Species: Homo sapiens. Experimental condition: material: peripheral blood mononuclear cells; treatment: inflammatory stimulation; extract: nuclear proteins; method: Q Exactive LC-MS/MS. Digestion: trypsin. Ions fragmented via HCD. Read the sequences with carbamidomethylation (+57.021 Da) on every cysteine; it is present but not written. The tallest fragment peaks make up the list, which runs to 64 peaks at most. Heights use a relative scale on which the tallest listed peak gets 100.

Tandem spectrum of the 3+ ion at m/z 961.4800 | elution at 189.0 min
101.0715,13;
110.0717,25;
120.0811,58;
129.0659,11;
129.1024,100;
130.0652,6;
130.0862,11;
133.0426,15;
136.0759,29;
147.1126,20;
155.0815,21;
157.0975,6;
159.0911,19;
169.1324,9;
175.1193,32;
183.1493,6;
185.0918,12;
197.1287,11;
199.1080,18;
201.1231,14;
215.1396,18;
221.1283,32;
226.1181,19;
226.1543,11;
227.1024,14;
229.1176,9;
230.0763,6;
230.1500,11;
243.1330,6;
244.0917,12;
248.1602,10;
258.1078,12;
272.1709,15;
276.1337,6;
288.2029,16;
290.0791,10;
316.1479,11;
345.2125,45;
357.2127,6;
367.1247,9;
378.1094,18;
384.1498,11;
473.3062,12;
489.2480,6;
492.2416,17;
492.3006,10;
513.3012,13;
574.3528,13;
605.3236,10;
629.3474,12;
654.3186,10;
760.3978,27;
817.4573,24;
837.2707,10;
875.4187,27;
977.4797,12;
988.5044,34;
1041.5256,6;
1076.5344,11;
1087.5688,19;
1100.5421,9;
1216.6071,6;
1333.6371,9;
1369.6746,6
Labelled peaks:
147.11 y1 +K
248.16 y2 +T
345.21 y3 +P
473.31 y4 +K
574.35 y5 +T
817.46 y7 +GW
1333.64 y11
492.24 b4
605.32 b5 +L
977.48 b9
489.25 b9++
129.10 y1-H2O
130.09 y1-NH3
230.15 y2-H2O
221.13 a2
316.15 int. VTD
357.21 int. KDL
101.07 Q immonium
120.08 F immonium
133.04 C(cam) immonium
159.09 W immonium
Sequence: TFKDLGVTDVLCEACDQLGWTKPTK [probable, 90%]
Monoisotopic mass: 2881.3990 Da | Matched intensity: 43% | Bond coverage: 10 of 24 | Source protein: Probable ATP-dependent RNA helicase DDX47 (DDX47, Q9H0S4) | Protein positions: 25-49 | Taxon: Homo sapiens | Observed mass: 2881.418 Da | Order taken from the database: T1-D4, G6-D9, V10-A14, C15-L18, G19-W20